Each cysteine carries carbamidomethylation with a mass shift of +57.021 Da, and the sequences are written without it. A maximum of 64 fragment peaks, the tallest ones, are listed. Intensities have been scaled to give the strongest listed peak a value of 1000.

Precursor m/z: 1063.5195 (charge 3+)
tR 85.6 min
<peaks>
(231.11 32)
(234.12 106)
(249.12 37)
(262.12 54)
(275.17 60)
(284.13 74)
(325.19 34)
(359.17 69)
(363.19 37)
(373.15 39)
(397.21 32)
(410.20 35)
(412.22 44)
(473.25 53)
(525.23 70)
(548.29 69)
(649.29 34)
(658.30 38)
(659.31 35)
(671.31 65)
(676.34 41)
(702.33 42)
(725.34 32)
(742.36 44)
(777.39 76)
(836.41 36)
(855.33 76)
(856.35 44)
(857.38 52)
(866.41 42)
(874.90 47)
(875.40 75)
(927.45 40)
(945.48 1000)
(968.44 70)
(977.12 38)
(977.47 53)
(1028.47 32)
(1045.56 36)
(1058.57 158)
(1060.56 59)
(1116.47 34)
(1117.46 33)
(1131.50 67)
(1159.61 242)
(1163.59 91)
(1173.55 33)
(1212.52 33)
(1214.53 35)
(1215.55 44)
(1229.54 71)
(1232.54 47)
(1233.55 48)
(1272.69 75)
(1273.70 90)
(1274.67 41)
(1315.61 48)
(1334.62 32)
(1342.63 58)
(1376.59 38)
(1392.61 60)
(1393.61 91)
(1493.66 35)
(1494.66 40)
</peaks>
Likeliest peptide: not identified

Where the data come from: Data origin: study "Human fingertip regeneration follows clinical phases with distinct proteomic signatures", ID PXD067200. The specimen is from Homo sapiens. Protein digestion was performed with trypsin. MS/MS acquired on Q Exactive HF.